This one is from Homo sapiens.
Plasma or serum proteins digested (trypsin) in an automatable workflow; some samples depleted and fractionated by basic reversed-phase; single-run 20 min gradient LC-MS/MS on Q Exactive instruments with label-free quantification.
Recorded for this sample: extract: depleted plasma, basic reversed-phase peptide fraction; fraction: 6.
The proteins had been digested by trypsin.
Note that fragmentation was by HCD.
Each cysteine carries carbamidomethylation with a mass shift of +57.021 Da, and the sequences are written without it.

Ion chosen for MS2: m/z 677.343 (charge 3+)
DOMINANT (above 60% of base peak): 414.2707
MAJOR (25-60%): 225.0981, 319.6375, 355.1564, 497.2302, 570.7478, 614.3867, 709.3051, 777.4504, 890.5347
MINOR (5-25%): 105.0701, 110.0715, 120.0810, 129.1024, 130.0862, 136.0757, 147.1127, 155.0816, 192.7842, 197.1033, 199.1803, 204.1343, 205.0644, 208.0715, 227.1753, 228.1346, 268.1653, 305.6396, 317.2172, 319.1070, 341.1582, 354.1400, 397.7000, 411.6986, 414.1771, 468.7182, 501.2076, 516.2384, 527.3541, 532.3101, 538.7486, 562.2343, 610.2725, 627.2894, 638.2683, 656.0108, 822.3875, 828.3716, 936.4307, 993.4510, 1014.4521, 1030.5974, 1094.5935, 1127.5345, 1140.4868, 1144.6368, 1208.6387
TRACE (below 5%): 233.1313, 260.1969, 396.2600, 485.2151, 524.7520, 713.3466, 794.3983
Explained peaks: 147.1127 = y1 +K, 260.1969 = y2 +L, 317.2172 = y3 +G, 414.2707 = y4 +P, 527.3541 = y5 +L, 614.3867 = y6 +S, 777.4504 = y7 +Y, 890.5347 = y8 +I, 1094.5935 = y10 +GM[Oxidation], 1208.6387 = y11 +N, 225.0981 = b2 +SH, 354.1400 = b3 +E, 501.2076 = b4 +F, 638.2683 = b5 +H, 319.6375 = b5^2, 709.3051 = b6 +A, 355.1564 = b6^2, 822.3875 = b7 +I, 411.6986 = b7^2, 936.4307 = b8 +N, 468.7182 = b8^2, 993.4510 = b9 +G, 497.2302 = b9^2, 1140.4868 = b10 +M[Oxidation], 570.7478 = b10^2, 627.2894 = b11^2 +I, 129.1024 = y1-H2O, 130.0862 = y1-NH3, 396.2600 = y4-H2O, 1030.5974 = y10-CH4SO, 1144.6368 = y11-CH4SO, 562.2343 = b10-NH3^2, 197.1033 = a2, 610.2725 = a5, 794.3983 = a7, 656.0108 = prec-CH4SO^3, 155.0816 = internal-PG, 205.0644 = internal-GM[Oxidation], 228.1346 = internal-IN, 268.1653 = internal-LPG, 319.1070 = internal-NGM[Oxidation], 414.1771 = internal-HEF, 485.2151 = internal-EFHA, 110.0715 = H immonium, 120.0810 = F immonium, 136.0757 = Y immonium
Best candidate: SHEFHAINGM[Oxidation]IYSLPGLK (99%)
Mods: oxidation on M10
Calculated monoisotopic mass: 2029.0091 Da
Explained intensity: 83%
Bonds covered: 16 of 17
Protein match: Coagulation factor V (F5, P12259)
Location: 1802-1819
Order not shown by the fragments: S1-H2